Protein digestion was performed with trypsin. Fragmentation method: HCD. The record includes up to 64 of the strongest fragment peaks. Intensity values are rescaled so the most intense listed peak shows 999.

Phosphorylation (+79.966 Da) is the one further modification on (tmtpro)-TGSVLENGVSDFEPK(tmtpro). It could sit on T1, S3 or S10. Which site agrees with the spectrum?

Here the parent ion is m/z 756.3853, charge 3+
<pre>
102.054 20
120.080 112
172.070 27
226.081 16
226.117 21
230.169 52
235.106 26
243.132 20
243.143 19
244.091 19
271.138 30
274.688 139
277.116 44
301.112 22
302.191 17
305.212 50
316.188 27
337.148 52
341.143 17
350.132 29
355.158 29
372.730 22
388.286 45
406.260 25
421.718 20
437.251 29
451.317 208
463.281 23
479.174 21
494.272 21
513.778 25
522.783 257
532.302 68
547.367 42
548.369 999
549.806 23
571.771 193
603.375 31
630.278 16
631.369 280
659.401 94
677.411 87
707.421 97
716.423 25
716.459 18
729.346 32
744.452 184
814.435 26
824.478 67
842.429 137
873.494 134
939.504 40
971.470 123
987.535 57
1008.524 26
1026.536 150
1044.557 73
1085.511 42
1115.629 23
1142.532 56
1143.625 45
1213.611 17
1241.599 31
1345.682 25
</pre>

A fit to b1 at 406.260 and b2 at 463.281 is obtained with S3 and not with T1. The observation of b5 at 842.429, b6 at 971.470 and y6 at 1026.536 is consistent with S3 and inconsistent with S10. Answer: S3 ((tmtpro)-TGS(ph)VLENGVSDFEPK(tmtpro)).

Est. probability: 99%
Annotated peaks: 102.054 = imm(E), 120.080 = imm(F), 172.070 = internal NG, 226.081 = internal EN-H2O, 243.132 = internal LE, 244.091 = internal EN, 271.138 = internal NGV, 274.688 = y2^2, 277.116 = internal FE, 301.112 = internal ENG, 305.212 = cleaved tag, 350.132 = internal SDF, 406.260 = b1, 451.317 = y1, 463.281 = b2, 479.174 = internal SDFE, 532.302 = b3-H3PO4, 548.369 = y2, 630.278 = b3, 631.369 = b4-H3PO4, 659.401 = y3-H2O, 677.411 = y3, 729.346 = b4, 744.452 = b5-H3PO4, 814.435 = a5, 824.478 = y4, 842.429 = b5, 873.494 = b6-H3PO4, 939.504 = y5, 971.470 = b6, 987.535 = b7-H3PO4, 1008.524 = y6-H2O, 1026.536 = y6, 1044.557 = b8-H3PO4, 1085.511 = b7, 1142.532 = b8, 1143.625 = b9-H3PO4, 1213.611 = a9, 1241.599 = b9, 1345.682 = b11-H3PO4